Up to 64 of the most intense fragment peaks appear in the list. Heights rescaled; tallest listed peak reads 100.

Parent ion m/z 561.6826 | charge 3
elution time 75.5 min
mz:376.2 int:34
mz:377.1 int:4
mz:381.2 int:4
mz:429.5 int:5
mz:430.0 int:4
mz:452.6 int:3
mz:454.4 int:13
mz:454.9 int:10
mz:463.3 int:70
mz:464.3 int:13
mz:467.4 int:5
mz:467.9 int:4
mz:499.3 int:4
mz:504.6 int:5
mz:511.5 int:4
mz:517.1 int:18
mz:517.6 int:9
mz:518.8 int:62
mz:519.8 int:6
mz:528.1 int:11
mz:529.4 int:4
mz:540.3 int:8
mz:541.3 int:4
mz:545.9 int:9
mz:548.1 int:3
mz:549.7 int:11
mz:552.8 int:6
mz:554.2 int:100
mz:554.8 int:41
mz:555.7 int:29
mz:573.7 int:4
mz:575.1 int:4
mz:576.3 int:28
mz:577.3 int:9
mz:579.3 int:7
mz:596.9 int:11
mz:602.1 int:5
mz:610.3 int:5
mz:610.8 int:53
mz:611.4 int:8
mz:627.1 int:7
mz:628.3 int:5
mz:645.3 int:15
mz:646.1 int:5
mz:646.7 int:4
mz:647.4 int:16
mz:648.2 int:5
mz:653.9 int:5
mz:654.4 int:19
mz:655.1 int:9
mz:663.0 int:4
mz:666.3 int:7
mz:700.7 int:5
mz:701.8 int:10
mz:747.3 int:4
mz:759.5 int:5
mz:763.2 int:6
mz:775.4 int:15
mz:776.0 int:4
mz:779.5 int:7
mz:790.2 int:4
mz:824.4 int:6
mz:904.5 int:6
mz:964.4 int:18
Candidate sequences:
* [TMT6plex]-VLHSLEQALSK[TMT6plex] (confidence 99%)
Theoretical neutral mass: 1682.0133 Da
Precursor error: +7.5 ppm
Share of listed intensity explained: 58%
Bonds covered: 8 of 10
Precursor neutral mass: 1682.026 Da
Order taken from the database: V1-H3
Fragment matches: {"y1": 376.2, "y1 isotope": 377.1, "b6^2": 454.9, "y2": 463.3, "y2 isotope": 464.3, "b7^2": 518.8, "y8^2": 552.8, "b8^2": 554.2, "y3": 576.3, "y3 isotope": 577.3, "b3": 579.3, "b9^2": 610.8, "b10-H2O^2": 645.3, "y4": 647.4, "b10^2": 654.4, "b4": 666.3, "y5": 775.4, "b5": 779.5, "y6": 904.5}

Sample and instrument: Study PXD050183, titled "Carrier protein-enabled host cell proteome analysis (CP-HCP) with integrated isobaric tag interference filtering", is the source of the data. The sample was taken from Escherichia coli. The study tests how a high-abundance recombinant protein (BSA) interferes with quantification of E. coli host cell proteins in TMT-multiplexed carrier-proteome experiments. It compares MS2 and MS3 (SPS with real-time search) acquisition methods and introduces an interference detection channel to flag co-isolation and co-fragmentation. Sample conditions: strain: DH5-alpha; material: cell lysate digest; medium: LB broth. Proteins were subjected to digestion with trypsin. Precursors were fragmented using CID; instrument: Orbitrap Fusion. Fragment m/z values are accurate only to about 0.5.